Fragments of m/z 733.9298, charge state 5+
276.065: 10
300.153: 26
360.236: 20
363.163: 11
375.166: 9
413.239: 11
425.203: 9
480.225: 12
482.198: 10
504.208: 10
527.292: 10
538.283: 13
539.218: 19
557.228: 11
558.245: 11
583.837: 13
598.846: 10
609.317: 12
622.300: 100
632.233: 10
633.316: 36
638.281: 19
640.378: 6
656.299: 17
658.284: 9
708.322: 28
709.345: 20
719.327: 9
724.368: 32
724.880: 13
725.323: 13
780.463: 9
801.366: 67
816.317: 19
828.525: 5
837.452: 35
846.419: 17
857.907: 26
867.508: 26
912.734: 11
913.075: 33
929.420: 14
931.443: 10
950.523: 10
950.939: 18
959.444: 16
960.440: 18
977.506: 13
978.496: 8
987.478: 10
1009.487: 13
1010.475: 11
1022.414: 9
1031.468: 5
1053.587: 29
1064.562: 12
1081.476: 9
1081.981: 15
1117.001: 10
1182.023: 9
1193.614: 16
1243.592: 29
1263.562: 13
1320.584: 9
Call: EQGGQGVC[Carbamidomethyl]LPNYEATC[Carbamidomethyl]WLWGDPHYHSFDGRK via the M+1 peak (highly likely)
Modified residues: carbamidomethylation on C8 and carbamidomethylation on C16; Molecular formula: C162H226N46O49S2; Calculated monoisotopic mass: 3663.6048 Da; From protein: IgGFc-binding protein (FCGBP, Q9Y6R7); Precursor neutral mass: 3664.613 Da (M+1 peak); Order taken from the database: E1-G6, P10-E13, T15-C16, G20-D21, P22-H23, H25-D28, G29-K31
Fragment matches: 360.24 y3, 375.17 PNY internal, 482.20 b5-H2O, 504.21 PNYE internal, 539.22 b6-H2O, 557.23 b6, 622.30 y10^2, 638.28 b7-H2O, 656.30 b7, 708.32 y12^2, 801.37 y13^2, 816.32 b8, 846.42 y7, 857.91 y14^2, 912.73 y22^3, 913.08 y22^3+i, 929.42 b9, 950.94 y15^2, 1009.49 y8, 1081.48 y17^2, 1081.98 y17^2+i, 1117.00 y18^2, 1243.59 y10

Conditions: The sample was taken from Homo sapiens. Sample details: material: colon mucosal biopsy (sigmoid colon); clinical group: healthy; treatment: RNAlater; time: 0 min before stabilization; method: label-free nanoLC-MS/MS, Q Exactive Plus, positive HCD. Proteolysis was carried out with trypsin. MS2 fragmentation method: HCD.